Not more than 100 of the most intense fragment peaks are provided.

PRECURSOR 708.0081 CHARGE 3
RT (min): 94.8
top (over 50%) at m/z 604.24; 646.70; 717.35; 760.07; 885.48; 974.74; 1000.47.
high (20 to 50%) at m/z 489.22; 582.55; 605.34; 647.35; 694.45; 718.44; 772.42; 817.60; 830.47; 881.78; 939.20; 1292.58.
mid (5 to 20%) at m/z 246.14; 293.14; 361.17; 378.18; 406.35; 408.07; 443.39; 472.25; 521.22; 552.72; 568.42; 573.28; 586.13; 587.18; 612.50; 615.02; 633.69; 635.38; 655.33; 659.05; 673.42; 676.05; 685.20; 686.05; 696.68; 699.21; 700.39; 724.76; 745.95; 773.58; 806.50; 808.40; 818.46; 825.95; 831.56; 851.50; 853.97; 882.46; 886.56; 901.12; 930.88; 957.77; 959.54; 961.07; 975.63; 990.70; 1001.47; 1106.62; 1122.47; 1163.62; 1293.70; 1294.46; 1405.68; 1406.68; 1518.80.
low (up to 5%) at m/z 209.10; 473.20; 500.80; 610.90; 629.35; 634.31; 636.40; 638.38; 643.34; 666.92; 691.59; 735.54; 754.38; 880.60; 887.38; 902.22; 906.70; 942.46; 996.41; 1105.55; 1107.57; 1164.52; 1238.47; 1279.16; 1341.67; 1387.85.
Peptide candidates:
1. (+57.02)-RAEDGSVIDYELIDQDAR (60%)
2. RAED(+57.02)GSVIDYELIDQDAR (10%)
3. RAE(+57.02)DGSVIDYELIDQDAR (5%)
Measured neutral mass: 2121.002 Da
Ions assigned (first sequence): 246.14 is y(2) +AR | 361.17 is y(3) +D | 489.22 is y(4) +Q | 604.24 is y(5) +D | 717.35 is y(6) +I | 830.47 is y(7) +L | 959.54 is y(8) +E | 1122.47 is y(9) +Y | 676.05 is y(11)²⁺ +ID | 673.42 is b(6) | 772.42 is b(7) +V | 885.48 is b(8) +I | 443.39 is b(8)²⁺ | 1000.47 is b(9) +D | 500.80 is b(9)²⁺ | 1163.62 is b(10) +Y | 582.55 is b(10)²⁺ | 1292.58 is b(11) +E | 646.70 is b(11)²⁺ | 1405.68 is b(12) +L | 1518.80 is b(13) +I | 760.07 is b(13)²⁺ | 817.60 is b(14)²⁺ +D | 881.78 is b(15)²⁺ +Q | 939.20 is b(16)²⁺ +D | 974.74 is b(17)²⁺ +A | 472.25 is y(4)-NH3 | 587.18 is y(5)-NH3 | 942.46 is y(8)-NH3 | 1105.55 is y(9)-NH3 | 655.33 is b(6)-H2O | 754.38 is b(7)-H2O | 573.28 is b(10)-H2O²⁺ | 694.45 is b(12)-H2O²⁺ | 808.40 is b(14)-H2O²⁺ | 605.34 is y(5) isotope | 718.44 is y(6) isotope | 773.58 is b(7) isotope | 831.56 is y(7) isotope | 886.56 is b(8) isotope | 1001.47 is b(9) isotope | 1164.52 is b(10) isotope | 1293.70 is b(11) isotope | 1406.68 is b(12) isotope

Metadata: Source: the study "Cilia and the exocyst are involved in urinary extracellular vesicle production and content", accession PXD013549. The sample comes from Canis lupus familiaris. EVs from conditioned medium isolated by differential ultracentrifugation (143,000 x g); reduced, alkylated, trypsin-digested with deoxycholate, Strata-X cleanup; nano-LC C18 5–50% acetonitrile gradient on Orbitrap Elite. The protein sample was treated with trypsin for digestion. The measurements were made on LTQ Orbitrap Elite. Fragment masses are of low resolution, good to about 0.5 m/z.